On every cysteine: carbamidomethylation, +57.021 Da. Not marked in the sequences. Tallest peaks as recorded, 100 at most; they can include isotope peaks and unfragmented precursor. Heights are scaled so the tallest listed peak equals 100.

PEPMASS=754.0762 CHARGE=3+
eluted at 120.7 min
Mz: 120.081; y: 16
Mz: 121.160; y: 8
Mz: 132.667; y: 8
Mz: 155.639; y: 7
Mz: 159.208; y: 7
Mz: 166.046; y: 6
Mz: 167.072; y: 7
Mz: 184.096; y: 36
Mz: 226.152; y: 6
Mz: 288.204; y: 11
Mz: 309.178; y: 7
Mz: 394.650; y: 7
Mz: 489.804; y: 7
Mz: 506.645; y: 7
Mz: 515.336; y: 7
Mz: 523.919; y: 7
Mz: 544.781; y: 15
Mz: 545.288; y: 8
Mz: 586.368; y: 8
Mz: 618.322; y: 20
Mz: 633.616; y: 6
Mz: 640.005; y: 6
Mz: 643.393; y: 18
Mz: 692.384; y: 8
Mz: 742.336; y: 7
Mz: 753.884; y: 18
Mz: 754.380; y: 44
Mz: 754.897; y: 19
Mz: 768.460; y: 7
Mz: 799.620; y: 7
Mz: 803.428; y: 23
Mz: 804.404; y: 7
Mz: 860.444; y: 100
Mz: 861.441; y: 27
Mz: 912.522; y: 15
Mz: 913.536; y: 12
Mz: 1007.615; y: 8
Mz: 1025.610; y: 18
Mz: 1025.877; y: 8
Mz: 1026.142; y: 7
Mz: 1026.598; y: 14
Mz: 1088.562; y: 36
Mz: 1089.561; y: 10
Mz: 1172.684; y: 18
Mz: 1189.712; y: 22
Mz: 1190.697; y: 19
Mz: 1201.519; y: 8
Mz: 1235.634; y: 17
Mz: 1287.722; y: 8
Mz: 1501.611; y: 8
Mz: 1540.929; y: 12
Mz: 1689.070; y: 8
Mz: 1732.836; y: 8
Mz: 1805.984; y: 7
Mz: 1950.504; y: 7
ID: KIVAAEGVGSLFK[Succinyl]GCGANILR (prob. 99%)
Mods: succinylation on K13
Elemental formula: C99H166N28O30S
Precursor mass error: +1.0 ppm
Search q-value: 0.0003
Protein: ADP,ATP carrier protein 2 (PET9, P18239)
Residues: 274-294
Taxon: Saccharomyces cerevisiae
Residues the ladder does not order: K1-V8, G9-S10, N18-I19, L20-R21
Fragment assignments:
m/z 120.081: immonium F
m/z 288.204: y2
m/z 515.336: y4
m/z 544.781: y9²⁺
m/z 545.288: y9²⁺ 13C
m/z 586.368: y5
m/z 618.322: y10²⁺
m/z 643.393: y6
m/z 692.384: b13-NH3²⁺
m/z 768.460: b8
m/z 803.428: y7
m/z 860.444: y8
m/z 861.441: y8 13C
m/z 912.522: b10
m/z 1007.615: b11-H2O
m/z 1025.610: b11
m/z 1088.562: y9
m/z 1089.561: y9 13C
m/z 1172.684: b12
m/z 1235.634: y10

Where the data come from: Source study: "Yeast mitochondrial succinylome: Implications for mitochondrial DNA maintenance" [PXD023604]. The specimen is from Saccharomyces cerevisiae. The study maps lysine succinylation of proteins in purified mitochondria of Saccharomyces cerevisiae. Mitoplasts from wild type and an LSC1 deletion strain (succinyl-CoA ligase subunit) were analysed in biological triplicates, with anti-succinyllysine enrichment and a protein background aliquot. Mitoplast proteins acetone-precipitated, reduced, alkylated, trypsin-digested, oxidised with H2O2, C18 SPE; 5% kept for protein background, 95% enriched with anti-succinyllysine antibody resin; LC-MS/MS on LTQ Orbitrap Elite. The sample: material: mitochondria (mitoplasts); genotype: wild type; extract: anti-succinyllysine enrichment. Digestion enzyme: trypsin. Instrument = LTQ Orbitrap Elite; fragmentation = HCD.